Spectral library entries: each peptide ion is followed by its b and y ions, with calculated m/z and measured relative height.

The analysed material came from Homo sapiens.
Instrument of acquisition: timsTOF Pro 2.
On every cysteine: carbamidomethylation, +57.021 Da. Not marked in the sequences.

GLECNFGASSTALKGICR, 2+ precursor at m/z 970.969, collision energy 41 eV
460.186/77 [b4]
505.255/100 [y4]
633.350/45 [y5]
721.297/100 [b6]
746.434/54 [y6]
817.471/18 [y7]
1092.583/38 [y10]
1124.468/38 [b11]
1220.642/61 [y12]
1436.684/38 [b14]
1481.753/61 [y14]
1606.789/18 [b16]

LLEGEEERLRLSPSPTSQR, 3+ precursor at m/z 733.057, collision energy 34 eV
303.178/47 [y2]
588.310/39 [y5]
613.330/29 [b10++]
621.352/39 [y11++]
671.325/63 [b6]
699.402/41 [y12++]
713.388/73 [b12++]
763.924/37 [y13++]
772.395/49 [y7]
800.367/15 [b7]
859.427/47 [y8]
904.481/27 [b16++]
947.997/100 [b17++]
972.511/37 [y9]
1012.026/35 [b18++]

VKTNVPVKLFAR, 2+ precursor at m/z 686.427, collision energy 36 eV
228.171/48 [b2]
393.224/50 [y3]
443.261/10 [b4]
506.309/28 [y4]
542.330/46 [b5]
634.404/9 [y5]
639.382/19 [b6]
733.472/9 [y6]
738.451/22 [b7]
830.525/100 [y7]
929.593/28 [y8]
979.630/11 [b9]
1043.636/59 [y9]
1126.698/20 [b10]
1144.684/51 [y10]

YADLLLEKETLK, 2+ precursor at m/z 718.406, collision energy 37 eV
235.108/14 [b2]
350.135/100 [b3]
361.245/5 [y3]
463.219/16 [b4]
490.287/41 [y4]
576.303/10 [b5]
618.382/24 [y5]
689.387/8 [b6]
747.425/14 [y6]
818.429/11 [b7]
860.509/13 [y7]
946.524/9 [b8]
973.593/24 [y8]
1075.567/8 [b9]
1086.677/9 [y9]
1176.615/4 [b10]
1201.704/14 [y10]
1272.741/9 [y11]
1289.699/4 [b11]

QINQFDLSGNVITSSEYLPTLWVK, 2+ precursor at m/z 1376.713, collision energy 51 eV
432.261/98 [y3]
484.251/89 [b4]
545.345/43 [y4]
743.445/100 [y6]
859.431/70 [b7]
946.463/43 [b8]
1216.596/39 [b11]
1235.667/20 [y10]
1322.699/57 [y11]
1329.680/83 [b12]
1423.747/30 [y12]
1536.831/41 [y13]

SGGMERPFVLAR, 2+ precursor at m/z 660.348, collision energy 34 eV
202.082/31 [b3]
246.156/35 [y2]
359.240/48 [y3]
458.309/15 [y4]
462.165/36 [b5]
605.377/6 [y5]
618.266/14 [b6]
702.430/100 [y6]
715.319/13 [b7]
862.388/16 [b8]
961.456/45 [b9]
1074.540/7 [b10]
1118.614/16 [y9]
1145.577/33 [b11]

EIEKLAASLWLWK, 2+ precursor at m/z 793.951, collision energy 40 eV
243.134/74 [b2]
333.192/95 [y2]
372.177/63 [b3]
446.276/46 [y3]
500.271/83 [b4]
613.356/32 [b5]
632.355/87 [y4]
684.393/31 [b6]
745.440/14 [y5]
755.430/35 [b7]
832.472/65 [y6]
903.509/38 [y7]
955.546/14 [b9]
974.546/83 [y8]
1087.630/100 [y9]
1141.625/38 [b10]
1215.725/32 [y10]
1254.709/27 [b11]
1344.767/14 [y11]

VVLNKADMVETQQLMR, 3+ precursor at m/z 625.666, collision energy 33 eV
306.159/100 [y2]
312.228/24 [b3]
338.184/46 [y5++]
419.243/40 [y3]
426.271/11 [b4]
547.302/75 [y4]
675.361/60 [y5]
725.363/45 [y12++]
740.430/32 [b7]
776.408/62 [y6]
838.927/11 [y14++]
871.471/22 [b8]
888.461/12 [y15++]
905.451/43 [y7]
1135.560/24 [y9]
1250.587/61 [y10]
1321.624/21 [y11]

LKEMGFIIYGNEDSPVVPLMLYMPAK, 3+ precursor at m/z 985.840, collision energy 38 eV
315.203/31 [y3]
532.288/78 [y9++]
559.291/31 [b5]
679.882/33 [y12++]
722.391/30 [y6]
723.398/26 [y13++]
845.433/100 [y15++]
966.515/30 [y8]
1063.568/41 [y9]
1069.039/70 [y19++]
1125.581/77 [y20++]
1227.626/77 [y22++]
1261.705/17 [y11]